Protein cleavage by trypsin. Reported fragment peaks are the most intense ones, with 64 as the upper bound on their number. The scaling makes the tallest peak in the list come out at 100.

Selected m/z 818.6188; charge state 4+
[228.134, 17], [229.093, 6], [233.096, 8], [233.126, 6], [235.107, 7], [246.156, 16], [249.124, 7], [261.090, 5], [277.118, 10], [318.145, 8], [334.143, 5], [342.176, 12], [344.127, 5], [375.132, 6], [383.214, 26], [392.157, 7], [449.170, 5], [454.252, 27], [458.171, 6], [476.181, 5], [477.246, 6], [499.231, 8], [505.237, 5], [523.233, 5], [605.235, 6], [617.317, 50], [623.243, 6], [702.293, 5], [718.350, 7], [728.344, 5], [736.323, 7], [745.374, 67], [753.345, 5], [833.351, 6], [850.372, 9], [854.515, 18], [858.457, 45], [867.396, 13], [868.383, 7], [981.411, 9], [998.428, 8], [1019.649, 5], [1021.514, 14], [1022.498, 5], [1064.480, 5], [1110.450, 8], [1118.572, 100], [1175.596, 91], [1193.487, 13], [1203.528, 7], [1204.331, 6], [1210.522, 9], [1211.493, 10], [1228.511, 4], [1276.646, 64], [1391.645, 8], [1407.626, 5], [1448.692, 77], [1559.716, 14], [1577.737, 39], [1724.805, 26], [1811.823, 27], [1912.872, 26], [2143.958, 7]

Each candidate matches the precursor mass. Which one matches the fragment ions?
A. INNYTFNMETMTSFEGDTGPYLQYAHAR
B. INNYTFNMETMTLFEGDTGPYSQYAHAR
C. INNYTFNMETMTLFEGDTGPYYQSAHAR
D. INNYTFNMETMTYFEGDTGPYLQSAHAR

Choose A, INNYTFNMETMTSFEGDTGPYLQYAHAR. Matching b and y ions: 23 for A, 14 for B, 12 for C and 12 for D.

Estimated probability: 99%
Fragment annotation: b2 228.134, int NN 229.093, int TM 233.096, int SF 235.107, y2 246.156, int TF 249.124, int ME 261.090, int FE 277.118, int GPY 318.145, int TMT 334.143, b3 342.176, int NME 375.132, y3 383.214, int NNY 392.157, int FEGD 449.170, y4 454.252, int NMET 476.181, a4 477.246, b4 505.237, y5 617.317, y6-17 728.344, b6-17 736.323, y6 745.374, b6 753.345, b7-17 850.372, y7 858.457, b7 867.396, b8-17 981.411, b8 998.428, y8 1021.514, y19-17(2+) 1064.480, b9-17 1110.450, y9 1118.572, y10 1175.596, b10-18 1210.522, b10-17 1211.493, b10 1228.511, y11 1276.646, y12 1391.645, y13 1448.692, y14-18 1559.716, y14 1577.737, y15 1724.805, y16 1811.823, y17 1912.872